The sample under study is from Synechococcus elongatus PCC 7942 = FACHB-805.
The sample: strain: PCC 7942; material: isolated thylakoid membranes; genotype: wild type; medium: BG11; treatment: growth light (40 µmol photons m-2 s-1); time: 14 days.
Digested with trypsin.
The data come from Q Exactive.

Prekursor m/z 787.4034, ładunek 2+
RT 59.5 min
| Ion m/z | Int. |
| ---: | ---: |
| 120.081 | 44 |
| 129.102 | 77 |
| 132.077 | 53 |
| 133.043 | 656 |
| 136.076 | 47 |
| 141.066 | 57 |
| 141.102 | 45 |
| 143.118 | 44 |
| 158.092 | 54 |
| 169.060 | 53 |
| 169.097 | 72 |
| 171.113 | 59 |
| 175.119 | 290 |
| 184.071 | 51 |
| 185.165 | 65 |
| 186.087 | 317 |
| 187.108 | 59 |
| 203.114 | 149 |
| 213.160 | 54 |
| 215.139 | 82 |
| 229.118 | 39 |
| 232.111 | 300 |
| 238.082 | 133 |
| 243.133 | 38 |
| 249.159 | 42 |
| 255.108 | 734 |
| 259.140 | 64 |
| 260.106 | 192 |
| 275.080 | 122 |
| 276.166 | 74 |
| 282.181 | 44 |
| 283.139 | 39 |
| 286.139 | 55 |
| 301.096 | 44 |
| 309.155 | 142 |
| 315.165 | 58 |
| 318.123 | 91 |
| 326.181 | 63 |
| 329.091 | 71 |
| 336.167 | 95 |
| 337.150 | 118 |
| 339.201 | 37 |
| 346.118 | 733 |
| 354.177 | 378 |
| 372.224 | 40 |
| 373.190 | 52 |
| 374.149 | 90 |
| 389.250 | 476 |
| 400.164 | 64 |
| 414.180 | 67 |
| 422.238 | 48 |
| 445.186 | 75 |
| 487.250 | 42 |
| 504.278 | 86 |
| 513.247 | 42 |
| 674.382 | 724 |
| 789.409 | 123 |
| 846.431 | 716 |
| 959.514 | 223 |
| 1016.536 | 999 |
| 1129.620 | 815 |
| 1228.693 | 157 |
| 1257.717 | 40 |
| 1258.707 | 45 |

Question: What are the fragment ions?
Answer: 133.043 (Imm-C(cam)) | 143.118 (LG-CO internal) | 158.092 (a2) | 169.060 (b2-NH3) | 171.113 (LG internal) | 175.119 (y1) | 185.165 (VL-CO internal) | 186.087 (b2) | 213.160 (VL internal) | 215.139 (LT internal) | 229.118 (LD internal) | 232.111 (C[Carbamidomethyl]V-CO internal) | 259.140 (y2-NH3) | 260.106 (C[Carbamidomethyl]V internal) | 275.080 (NC[Carbamidomethyl] internal) | 276.166 (y2) | 286.139 (LGD internal) | 318.123 (a3) | 329.091 (b3-NH3) | 346.118 (b3) | 372.224 (y3-NH3) | 373.190 (C[Carbamidomethyl]VL internal) | 374.149 (NC[Carbamidomethyl]V internal) | 389.250 (y3) | 445.186 (b4) | 487.250 (y4-NH3) | 504.278 (y4) | 674.382 (y6) | 789.409 (y7) | 846.431 (y8) | 959.514 (y9) | 1016.536 (y10) | 1129.620 (y11) | 1228.693 (y12)

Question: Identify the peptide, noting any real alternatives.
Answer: ANC[Carbamidomethyl]VLGLGDGLDLTR (confidence 0.99)